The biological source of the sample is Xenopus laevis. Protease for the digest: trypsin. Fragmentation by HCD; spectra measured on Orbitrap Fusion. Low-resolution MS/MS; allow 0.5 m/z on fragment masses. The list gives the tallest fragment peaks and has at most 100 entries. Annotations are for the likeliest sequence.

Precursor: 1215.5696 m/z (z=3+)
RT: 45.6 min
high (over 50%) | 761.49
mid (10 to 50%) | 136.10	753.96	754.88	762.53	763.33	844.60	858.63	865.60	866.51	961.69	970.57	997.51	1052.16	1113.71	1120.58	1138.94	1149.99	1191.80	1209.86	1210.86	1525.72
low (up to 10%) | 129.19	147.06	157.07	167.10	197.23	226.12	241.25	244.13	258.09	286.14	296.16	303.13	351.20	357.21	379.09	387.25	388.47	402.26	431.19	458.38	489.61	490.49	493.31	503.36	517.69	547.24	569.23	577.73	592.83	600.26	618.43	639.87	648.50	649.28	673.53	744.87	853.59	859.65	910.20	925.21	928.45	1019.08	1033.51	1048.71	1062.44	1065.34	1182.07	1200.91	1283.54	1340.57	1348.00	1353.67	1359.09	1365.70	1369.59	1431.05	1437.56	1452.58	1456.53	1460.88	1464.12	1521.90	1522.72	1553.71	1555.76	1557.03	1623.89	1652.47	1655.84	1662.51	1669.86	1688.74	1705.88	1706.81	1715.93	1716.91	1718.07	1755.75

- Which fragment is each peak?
  147.06 is y1+ +K | 503.36 is y4+ +DLK | 618.43 is y5+ +D | 1033.51 is y9+ | 1120.58 is y10+ +S | 1191.80 is y11+ +A | 639.87 is y12++ +S | 1365.70 is y13+ +S | 1452.58 is y14+ +S | 1553.71 is y15+ +T | 970.57 is y19++ | 1052.16 is y20++ +Y | 258.09 is b2+ +EQ | 997.51 is b8+ | 1705.88 is b14+ | 853.59 is b14++ | 928.45 is y8-H2O+ | 961.69 is y19-H2O++ | 387.25 is b3-H2O+ | 1525.72 is b13-NH3+ | 1688.74 is b14-NH3+ | 129.19 is y1-H2O+ or y2-H2O++ | 1209.86 is precursor-H2O+++ | 136.10 is imm Y | 1706.81 is b14+ isotope

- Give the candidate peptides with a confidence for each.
  1. EQFQHVDLDSNQTYPSTTTSSSASSTNIDDLKK (prob. 0.98)

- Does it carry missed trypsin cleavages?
  Uncut after K32; total 1.

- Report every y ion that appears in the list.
  y1, y4, y5, y9, y10, y11, y12, y13, y14, y15, y19 and y20.

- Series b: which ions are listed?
  b2, b8 and b14.

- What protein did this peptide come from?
  Cytoskeleton-associated protein 5-A isoform X1 (ckap5.L, A0A8J1MU74), residues 2031 to 2063 (other genes whose proteins hold it: 2).